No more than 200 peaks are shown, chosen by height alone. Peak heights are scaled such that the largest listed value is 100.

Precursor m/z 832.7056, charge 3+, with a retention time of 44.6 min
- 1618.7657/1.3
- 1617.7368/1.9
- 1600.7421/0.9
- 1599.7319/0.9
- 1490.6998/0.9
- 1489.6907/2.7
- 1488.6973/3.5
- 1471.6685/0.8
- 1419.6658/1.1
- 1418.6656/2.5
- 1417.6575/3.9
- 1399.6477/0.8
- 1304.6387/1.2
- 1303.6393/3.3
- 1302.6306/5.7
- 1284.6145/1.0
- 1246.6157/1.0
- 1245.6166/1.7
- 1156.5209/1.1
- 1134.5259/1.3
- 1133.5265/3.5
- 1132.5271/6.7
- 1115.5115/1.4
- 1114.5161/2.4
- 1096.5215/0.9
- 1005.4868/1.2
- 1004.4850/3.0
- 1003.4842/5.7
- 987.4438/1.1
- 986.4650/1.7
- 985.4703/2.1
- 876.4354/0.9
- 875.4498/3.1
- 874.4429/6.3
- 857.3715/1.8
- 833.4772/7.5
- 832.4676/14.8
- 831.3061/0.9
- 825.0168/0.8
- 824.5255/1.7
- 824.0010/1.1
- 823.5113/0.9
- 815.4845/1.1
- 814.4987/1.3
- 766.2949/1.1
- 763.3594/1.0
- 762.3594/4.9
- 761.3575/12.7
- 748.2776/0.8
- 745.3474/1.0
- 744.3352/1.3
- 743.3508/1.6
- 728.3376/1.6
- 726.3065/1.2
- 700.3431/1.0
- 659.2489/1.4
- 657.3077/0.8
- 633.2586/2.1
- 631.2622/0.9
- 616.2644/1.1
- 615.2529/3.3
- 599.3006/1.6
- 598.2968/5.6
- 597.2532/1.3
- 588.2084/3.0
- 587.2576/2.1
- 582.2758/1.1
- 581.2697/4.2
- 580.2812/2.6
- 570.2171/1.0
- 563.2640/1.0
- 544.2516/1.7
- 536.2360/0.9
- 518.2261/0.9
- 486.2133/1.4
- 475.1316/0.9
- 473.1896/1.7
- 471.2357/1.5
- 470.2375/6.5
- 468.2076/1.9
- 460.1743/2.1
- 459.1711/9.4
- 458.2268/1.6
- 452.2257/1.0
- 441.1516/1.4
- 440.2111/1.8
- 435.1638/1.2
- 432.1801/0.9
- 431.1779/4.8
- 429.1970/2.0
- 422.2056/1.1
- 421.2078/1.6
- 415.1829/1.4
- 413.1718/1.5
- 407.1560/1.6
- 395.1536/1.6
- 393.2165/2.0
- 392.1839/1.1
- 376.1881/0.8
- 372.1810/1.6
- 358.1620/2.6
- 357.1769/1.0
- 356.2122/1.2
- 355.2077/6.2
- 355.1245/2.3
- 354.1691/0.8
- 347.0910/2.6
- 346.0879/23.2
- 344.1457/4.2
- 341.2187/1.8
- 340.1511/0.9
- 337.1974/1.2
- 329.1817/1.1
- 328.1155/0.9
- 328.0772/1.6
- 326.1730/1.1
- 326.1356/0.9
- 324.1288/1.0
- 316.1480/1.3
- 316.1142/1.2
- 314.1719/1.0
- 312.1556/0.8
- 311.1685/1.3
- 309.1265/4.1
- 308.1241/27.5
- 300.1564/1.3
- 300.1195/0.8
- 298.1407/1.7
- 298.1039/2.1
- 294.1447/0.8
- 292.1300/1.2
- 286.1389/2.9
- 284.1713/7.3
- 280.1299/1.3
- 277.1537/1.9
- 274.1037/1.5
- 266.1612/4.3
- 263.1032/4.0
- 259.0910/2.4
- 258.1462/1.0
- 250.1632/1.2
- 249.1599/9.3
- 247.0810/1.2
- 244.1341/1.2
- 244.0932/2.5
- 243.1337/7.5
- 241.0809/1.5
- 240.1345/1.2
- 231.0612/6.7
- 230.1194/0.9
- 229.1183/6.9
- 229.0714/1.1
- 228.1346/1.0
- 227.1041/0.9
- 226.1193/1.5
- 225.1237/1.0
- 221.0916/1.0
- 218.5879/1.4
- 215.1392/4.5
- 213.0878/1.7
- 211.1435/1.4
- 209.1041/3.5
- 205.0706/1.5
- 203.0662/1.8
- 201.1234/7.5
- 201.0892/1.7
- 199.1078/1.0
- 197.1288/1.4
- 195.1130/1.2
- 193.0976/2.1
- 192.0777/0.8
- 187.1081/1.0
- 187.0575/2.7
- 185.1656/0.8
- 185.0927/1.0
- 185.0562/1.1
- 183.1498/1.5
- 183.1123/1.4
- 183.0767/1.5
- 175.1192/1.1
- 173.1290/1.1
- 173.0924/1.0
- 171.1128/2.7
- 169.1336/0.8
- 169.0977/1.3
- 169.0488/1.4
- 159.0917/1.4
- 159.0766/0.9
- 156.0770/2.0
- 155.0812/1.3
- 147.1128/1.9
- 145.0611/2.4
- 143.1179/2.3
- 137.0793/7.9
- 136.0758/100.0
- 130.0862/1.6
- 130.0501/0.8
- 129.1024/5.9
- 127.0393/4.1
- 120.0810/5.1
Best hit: SGYIDDDIEADGLEELYQDAHK
Confidence: 99%
Lower-ranked matches: none
Elemental formula: C107H158N26O43
Monoisotopic mass: 2495.0976 Da
Precursor error: -1.1 ppm
Share of listed intensity explained: 73%
Backbone bonds with an ion: 19 of 21
Neutral mass: 2495.095 Da
Specificity: one end was not made by the enzyme
Residues whose order the peaks leave open: S1-G2
Interpreted peaks:
y1 147.1128
y2 284.1713
y3 355.2077
y4 470.2375
y5 598.2968
y6 761.3575
y7 874.4429
y8 1003.4842
y9 1132.5271
y10 1245.6166
y11 1302.6306
y12 1417.6575
y13 1488.6973
y14 1617.7368
b2 145.0611
b3 308.1241
b4 421.2078
b5 536.2360
b7 766.2949
y1-H2O 129.1024
y1-NH3 130.0862
y2-H2O 266.1612
y3-H2O 337.1974
y4-H2O 452.2257
y5-H2O 580.2812
y5-NH3 581.2697
y6-H2O 743.3508
y6-NH3 744.3352
y6-H2O^2 372.1810
y8-H2O 985.4703
y9-H2O 1114.5161
y11-H2O 1284.6145
y12-H2O 1399.6477
y13-NH3 1471.6685
y14-H2O 1599.7319
b5-H2O 518.2261
b7-H2O 748.2776
a3 280.1299
a4 393.2165
GL-CO internal 143.1179
GL internal 171.1128
GY-CO internal 193.0976
ID-CO internal 201.1234
DD-CO internal 203.0662
AH internal 209.1041
IE-CO internal 215.1392
GY internal 221.0916
IE-H2O internal 225.1237
ID internal 229.1183
DD internal 231.0612
EE-H2O internal 241.0809
IE internal 243.1337
QD internal 244.0932
YI-CO internal 249.1599
EE internal 259.0910
YI internal 277.1537
DGL internal 286.1389
YQ internal 292.1300
EAD-H2O internal 298.1039
GLE internal 300.1564
IEA internal 314.1719
EAD internal 316.1142
DAH internal 324.1288
DIE-H2O internal 340.1511
IDD internal 344.1457
DDD internal 346.0879
ADGL internal 357.1769
DIE internal 358.1620
YID internal 392.1839
YQD internal 407.1560
DGLE internal 415.1829
DIEA internal 429.1970
IDDD internal 459.1711
DDIE internal 473.1896
imm. Y 136.0758
imm. Y M+1 137.0793
ID internal M+1 230.1194
YI-CO internal M+1 250.1632
b3 M+1 309.1265
DDD internal M+1 347.0910
y3 M+1 356.2122
IDDD internal M+1 460.1743
y5-NH3 M+1 582.2758
y5 M+1 599.3006
y6 M+1 762.3594
y6 M+2 763.3594
y7 M+1 875.4498
y8-H2O M+1 986.4650
y8 M+1 1004.4850
y8 M+2 1005.4868
y9-H2O M+1 1115.5115
y9 M+1 1133.5265
y9 M+2 1134.5259
y10 M+1 1246.6157
y11 M+1 1303.6393
y11 M+2 1304.6387
y12 M+1 1418.6656
y12 M+2 1419.6658
y13 M+1 1489.6907
y13 M+2 1490.6998
y14-H2O M+1 1600.7421

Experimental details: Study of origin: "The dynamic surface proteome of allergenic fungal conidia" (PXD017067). Experimental condition: organism: Alternaria alternata; material: resting conidia. Digestion enzyme: trypsin. Instrument for these spectra: Q Exactive.